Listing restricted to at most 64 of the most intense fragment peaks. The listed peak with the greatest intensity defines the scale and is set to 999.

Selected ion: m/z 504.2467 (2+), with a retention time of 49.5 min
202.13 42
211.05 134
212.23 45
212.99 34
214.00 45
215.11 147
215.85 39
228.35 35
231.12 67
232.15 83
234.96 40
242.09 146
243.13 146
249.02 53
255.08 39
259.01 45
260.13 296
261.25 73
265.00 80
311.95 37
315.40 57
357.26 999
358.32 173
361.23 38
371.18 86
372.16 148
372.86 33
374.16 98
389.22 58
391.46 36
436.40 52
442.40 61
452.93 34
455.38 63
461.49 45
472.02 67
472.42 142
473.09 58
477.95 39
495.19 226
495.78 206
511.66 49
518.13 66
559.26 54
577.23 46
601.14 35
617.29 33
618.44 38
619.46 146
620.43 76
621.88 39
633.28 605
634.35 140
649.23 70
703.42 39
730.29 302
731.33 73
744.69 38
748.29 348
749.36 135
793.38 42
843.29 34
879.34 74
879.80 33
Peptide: QMEFDPIK, very strong, 99%
Calculated monoisotopic mass: 1006.4794 Da; Intensity explained: 63%; Bonds covered: 4 of 7; Measured neutral mass: 1006.479 Da
Ion assignments: 357.26 -> y3, 633.28 -> b5-H2O, 748.29 -> y6 or b6, 730.29 -> b6-H2O, 260.13 -> b2 or y2, 495.19 -> parent-H2O++, 358.32 -> y3 isotope, 372.16 -> b3-NH3, 243.13 -> b2-NH3 or y2-NH3, 242.09 -> b2-H2O or y2-H2O, 619.46 -> y5, 472.42 -> y4, 634.35 -> b5-H2O isotope, 371.18 -> b3-H2O, 232.15 -> a2, 620.43 -> y5 isotope, 879.34 -> y7, 518.13 -> b4-H2O, 389.22 -> b3, 361.23 -> a3, 843.29 -> b7-H2O

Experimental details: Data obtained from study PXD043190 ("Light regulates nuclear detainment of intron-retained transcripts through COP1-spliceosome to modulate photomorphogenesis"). Source organism: Arabidopsis thaliana. Conditions of this sample: genotype: DCS5 overexpression (YFP tag); treatment: immunoprecipitation bait DCS5 (YFP tag). Cleavage enzyme: trypsin. The instrument in this experiment was Orbitrap Fusion; ions were fragmented by HCD. Fragment m/z values are accurate only to about 0.5.